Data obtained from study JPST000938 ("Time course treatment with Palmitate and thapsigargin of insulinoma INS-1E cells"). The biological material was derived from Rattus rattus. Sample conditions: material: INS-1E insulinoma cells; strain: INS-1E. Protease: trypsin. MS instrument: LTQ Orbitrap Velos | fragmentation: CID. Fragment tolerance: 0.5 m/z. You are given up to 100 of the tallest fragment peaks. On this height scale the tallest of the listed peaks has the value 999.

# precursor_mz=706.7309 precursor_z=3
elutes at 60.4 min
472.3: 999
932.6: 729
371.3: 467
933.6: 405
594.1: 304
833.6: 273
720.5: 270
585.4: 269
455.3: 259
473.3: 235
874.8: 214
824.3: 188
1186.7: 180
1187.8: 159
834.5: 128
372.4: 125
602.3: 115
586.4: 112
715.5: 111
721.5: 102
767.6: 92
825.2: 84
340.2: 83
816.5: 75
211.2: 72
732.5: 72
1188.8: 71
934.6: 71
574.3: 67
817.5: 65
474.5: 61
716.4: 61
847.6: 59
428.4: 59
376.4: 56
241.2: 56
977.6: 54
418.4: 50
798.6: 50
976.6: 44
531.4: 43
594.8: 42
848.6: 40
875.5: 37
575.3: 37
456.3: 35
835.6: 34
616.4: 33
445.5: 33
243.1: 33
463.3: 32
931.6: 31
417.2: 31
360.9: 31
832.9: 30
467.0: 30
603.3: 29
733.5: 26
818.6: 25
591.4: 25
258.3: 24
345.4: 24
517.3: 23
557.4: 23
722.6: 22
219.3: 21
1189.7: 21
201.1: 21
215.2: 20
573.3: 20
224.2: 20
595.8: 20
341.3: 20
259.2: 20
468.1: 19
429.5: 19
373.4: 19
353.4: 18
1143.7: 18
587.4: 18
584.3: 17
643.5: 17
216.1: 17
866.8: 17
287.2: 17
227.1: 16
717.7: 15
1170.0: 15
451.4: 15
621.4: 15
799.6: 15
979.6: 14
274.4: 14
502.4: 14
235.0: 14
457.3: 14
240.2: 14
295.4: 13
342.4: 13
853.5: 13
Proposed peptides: {"[+304.2054]-ASQELVPIEDFITPVR": "99%"}
Modifications: an iTRAQ 8-plex tag on the N-terminus
Monoisotopic mass: 2117.1675 Da
Explained intensity: 75%
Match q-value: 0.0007
Observed mass: 2117.171 Da
Order not shown by the fragments: P7-I8, P14-R16
Annotated peaks: 371.3 is y3 | 472.3 is y4 | 585.4 is y5 | 732.5 is y6 | 847.6 is y7 | 976.6 is y8 | 1186.7 is y10 | 594.1 is y10^2 | 376.4 is b1 | 463.3 is b2 | 591.4 is b3 | 720.5 is b4 | 833.6 is b5 | 932.6 is b6 | 767.6 is b11^2 | 824.3 is b12^2 | 874.8 is b13^2 | 455.3 is y4-NH3 | 715.5 is y6-NH3 | 574.3 is b3-NH3 | 816.5 is b5-NH3 | 372.4 is y3+i | 456.3 is y4-NH3+i | 473.3 is y4+i | 586.4 is y5+i | 716.4 is y6-NH3+i | 721.5 is b4+i | 733.5 is y6+i | 834.5 is b5+i | 848.6 is y7+i | 933.6 is b6+i | 1187.8 is y10+i